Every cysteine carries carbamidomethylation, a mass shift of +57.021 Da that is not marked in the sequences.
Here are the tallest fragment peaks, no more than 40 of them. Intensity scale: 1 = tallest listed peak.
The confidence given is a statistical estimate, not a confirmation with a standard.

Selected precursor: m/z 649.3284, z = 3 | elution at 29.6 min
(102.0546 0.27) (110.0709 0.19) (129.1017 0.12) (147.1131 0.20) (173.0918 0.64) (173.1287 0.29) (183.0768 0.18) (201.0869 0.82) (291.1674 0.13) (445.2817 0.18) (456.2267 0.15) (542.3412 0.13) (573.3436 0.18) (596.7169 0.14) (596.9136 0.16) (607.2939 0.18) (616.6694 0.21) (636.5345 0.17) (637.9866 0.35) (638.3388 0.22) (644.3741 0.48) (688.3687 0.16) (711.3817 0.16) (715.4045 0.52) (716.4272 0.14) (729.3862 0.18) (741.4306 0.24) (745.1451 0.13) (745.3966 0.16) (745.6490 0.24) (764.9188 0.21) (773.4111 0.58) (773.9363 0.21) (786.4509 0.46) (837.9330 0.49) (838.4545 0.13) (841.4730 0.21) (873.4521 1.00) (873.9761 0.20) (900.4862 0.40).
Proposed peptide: EAAEGLRM(+15.99)ATNAAAQNAIK
ID confidence: 0.99
Mods: oxidation on M8 | Formula: C79H136N26O29S | Theoretical neutral mass: 1944.9687 Da | Source protein: Talin-1 (TLN1, Q9Y490) | Order taken from the database: E1-A2, G5-L6, R7-T10, N16-I18
Ion assignments: 102.0546 = a1, 129.1017 = y1-18, 147.1131 = y1, 173.0918 = a2, 183.0768 = b2-18, 201.0869 = b2, 445.2817 = y4, 573.3436 = y5, 607.2939 = b12-18^2, 644.3741 = y6, 688.3687 = y13^2, 715.4045 = y7, 773.4111 = y15^2, 786.4509 = y8, 837.9330 = y16^2, 873.4521 = y17^2, 900.4862 = y9

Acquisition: Sample source (organism): Homo sapiens. Digestion was done with trypsin. Fragmented by HCD.